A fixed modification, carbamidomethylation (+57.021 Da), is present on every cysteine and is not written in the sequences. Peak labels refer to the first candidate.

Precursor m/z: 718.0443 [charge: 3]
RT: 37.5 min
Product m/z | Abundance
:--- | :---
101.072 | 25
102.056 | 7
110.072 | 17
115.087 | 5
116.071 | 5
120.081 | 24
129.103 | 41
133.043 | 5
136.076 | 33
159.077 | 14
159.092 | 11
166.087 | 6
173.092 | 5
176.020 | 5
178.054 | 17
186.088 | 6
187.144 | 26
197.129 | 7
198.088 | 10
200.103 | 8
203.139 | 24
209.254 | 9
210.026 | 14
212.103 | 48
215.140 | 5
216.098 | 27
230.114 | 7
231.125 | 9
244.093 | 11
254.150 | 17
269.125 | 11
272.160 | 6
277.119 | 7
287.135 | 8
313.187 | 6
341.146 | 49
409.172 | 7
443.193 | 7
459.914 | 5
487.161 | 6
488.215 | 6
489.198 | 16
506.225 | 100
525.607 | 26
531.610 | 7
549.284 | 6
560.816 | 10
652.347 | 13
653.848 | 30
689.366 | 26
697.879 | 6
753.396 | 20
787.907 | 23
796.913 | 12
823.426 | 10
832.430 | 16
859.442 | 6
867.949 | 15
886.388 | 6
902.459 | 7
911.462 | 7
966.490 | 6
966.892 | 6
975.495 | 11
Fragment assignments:
- immonium Q, 101.07
- immonium E, 102.06
- immonium H, 110.07
- y(2), 203.14
- int(SAA-H2O), 212.10
- int(SAA), 230.11
- int(SAL-H2O), 254.15
- int(AQS-H2O), 269.13
- int(SAL), 272.16
- int(AQS), 287.14
- y(3)-H2O, 313.19
- b(10) 2+, 560.82
- b(12) 2+, 653.85
- b(13) 2+, 689.37
- b(14) 2+, 753.40
- b(15)-H2O 2+, 787.91
- b(15) 2+, 796.91
- b(16)-H2O 2+, 823.43
- b(16) 2+, 832.43
- b(17)-NH3 2+, 859.44
- b(17) 2+, 867.95
- b(18)-H2O 2+, 902.46
- b(18) 2+, 911.46
- b(19)-H2O 2+, 966.49
- b(19) 2+, 975.50
Sequence: KHQARIDSALGEAQSAASQLA
Certainty: 90%
Modified residues: none | Elemental formula: C89H150N30O32 | Intensity explained: 39% | Bond coverage: 9 of 20 | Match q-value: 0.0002

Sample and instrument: Sampled organism(s): Macrostomum lignano. Digestion: Lys-N. Precursors were fragmented using HCD; instrument: Q Exactive.